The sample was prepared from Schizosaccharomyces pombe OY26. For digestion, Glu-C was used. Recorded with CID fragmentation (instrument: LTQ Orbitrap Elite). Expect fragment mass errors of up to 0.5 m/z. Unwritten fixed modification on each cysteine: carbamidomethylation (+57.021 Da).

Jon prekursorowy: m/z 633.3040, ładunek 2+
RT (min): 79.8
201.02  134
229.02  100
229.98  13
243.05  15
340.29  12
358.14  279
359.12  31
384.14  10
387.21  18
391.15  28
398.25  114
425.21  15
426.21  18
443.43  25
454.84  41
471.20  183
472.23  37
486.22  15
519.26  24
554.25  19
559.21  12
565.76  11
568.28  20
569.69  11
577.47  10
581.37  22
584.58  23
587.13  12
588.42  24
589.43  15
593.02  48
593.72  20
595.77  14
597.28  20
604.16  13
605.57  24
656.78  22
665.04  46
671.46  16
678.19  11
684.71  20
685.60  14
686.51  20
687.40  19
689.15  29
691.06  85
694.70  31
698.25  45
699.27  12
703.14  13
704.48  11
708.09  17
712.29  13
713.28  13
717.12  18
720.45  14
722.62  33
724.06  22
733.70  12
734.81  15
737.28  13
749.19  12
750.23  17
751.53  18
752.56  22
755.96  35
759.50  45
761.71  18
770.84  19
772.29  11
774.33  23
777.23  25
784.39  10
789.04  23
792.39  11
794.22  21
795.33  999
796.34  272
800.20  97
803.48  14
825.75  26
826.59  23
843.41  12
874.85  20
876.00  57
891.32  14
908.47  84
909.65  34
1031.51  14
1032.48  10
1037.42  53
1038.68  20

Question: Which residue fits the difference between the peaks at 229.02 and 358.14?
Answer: The gap equals 129.12 and corresponds to glutamate (E), which has a residue mass of 129.04.

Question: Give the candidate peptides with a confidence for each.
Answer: DIELPSGYRSE (99%)

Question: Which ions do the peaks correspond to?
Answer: 201.02 a2, 229.02 b2, 358.14 b3, 359.12 b3 iso1, 391.15 y3, 398.25 y7^2+, 454.84 y8^2+, 471.20 b4, 472.23 b4 iso1, 519.26 y9^2+, 568.28 b5, 698.25 y6, 699.27 y6 iso1, 777.23 y7-H2O, 795.33 y7, 796.34 y7 iso1, 908.47 y8, 909.65 y8 iso1, 1037.42 y9

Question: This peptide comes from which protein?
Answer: Guanosine-diphosphatase (gdp1, Q9UT35), residues 50 to 60.

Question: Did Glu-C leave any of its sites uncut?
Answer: 1, C-terminal to E3.